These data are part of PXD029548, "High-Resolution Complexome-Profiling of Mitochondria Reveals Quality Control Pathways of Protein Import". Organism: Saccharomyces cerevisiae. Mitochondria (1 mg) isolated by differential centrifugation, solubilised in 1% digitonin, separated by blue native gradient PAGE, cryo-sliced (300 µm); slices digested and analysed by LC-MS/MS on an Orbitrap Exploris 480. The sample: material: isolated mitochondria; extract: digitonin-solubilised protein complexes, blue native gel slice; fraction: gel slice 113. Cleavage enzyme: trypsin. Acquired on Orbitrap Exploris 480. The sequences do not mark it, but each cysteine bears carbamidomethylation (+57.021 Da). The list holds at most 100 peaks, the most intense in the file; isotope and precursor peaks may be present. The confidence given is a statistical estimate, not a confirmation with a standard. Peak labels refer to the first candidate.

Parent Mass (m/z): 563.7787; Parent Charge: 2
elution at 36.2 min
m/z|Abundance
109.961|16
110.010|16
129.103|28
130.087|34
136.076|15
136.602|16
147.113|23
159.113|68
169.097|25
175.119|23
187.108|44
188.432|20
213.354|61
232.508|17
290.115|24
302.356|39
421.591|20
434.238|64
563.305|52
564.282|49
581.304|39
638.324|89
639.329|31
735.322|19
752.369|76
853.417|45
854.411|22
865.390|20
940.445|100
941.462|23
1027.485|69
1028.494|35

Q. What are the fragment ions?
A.
159.113 a(2)+
169.097 b(2)-H2O+
175.119 y(1)+
187.108 b(2)+
434.238 y(4)+
581.304 y(5)+
638.324 y(6)+
639.329 y(6)+ 13C
752.369 y(7)+
853.417 y(8)+
940.445 y(9)+
1027.485 y(10)+
1028.494 y(10)+ 13C

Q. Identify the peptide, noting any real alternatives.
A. VSSTNGFSATR 99%

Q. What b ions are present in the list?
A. b2.

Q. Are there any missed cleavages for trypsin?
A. There are none.